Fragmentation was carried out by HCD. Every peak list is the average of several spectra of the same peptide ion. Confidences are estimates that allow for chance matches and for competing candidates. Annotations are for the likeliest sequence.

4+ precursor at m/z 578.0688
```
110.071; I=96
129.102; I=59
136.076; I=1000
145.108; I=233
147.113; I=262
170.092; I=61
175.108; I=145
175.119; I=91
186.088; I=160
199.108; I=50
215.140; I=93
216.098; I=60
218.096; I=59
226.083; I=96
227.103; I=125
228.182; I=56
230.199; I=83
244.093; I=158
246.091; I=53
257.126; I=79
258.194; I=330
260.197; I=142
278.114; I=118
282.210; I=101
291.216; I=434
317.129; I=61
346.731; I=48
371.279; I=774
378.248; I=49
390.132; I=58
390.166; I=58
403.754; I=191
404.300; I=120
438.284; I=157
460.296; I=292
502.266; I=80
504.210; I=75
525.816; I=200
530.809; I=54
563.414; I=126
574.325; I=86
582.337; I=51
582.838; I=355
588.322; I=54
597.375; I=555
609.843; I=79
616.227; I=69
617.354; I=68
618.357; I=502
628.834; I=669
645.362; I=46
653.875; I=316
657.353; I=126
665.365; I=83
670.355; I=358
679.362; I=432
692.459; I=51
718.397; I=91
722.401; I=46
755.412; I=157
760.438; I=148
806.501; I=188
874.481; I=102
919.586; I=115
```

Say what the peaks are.
mz,ion
291.216,y(1)
563.414,y(2)
282.210,y(2) 2+
692.459,y(3)
346.731,y(3) 2+
806.501,y(4)
403.754,y(4) 2+
919.586,y(5)
460.296,y(5) 2+
525.816,y(6) 2+
582.838,y(7) 2+
618.357,y(8) 2+
653.875,y(9) 2+
718.397,y(10) 2+
258.194,b(1)
371.279,b(2)
597.375,b(4)
760.438,b(5)
874.481,b(6)
574.325,y(7)-NH3 2+
609.843,y(8)-NH3 2+
645.362,y(9)-NH3 2+
230.199,a(1)
186.088,internal AN
199.108,internal PE-CO
216.098,internal NE-CO
218.096,internal NM-CO
226.083,internal NE-H2O
227.103,internal PE
244.093,internal NE
246.091,internal NM
257.126,internal AAN
278.114,internal YN
317.129,internal ANM
390.166,internal PEY
504.210,internal PEYN
136.076,imm(Y)
145.108,cleaved tag

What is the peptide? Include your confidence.
[+144.1021]-LIPEYNEAANMLNEK[+144.1021]K[+144.1021]
Confidence: confident, 99%
Next best: none found

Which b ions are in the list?
b1, b2, b4, b5 and b6.

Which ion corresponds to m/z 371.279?
Assignment for m/z 371.279: b(2), i.e. the first 2 residues (LI), charge 1+.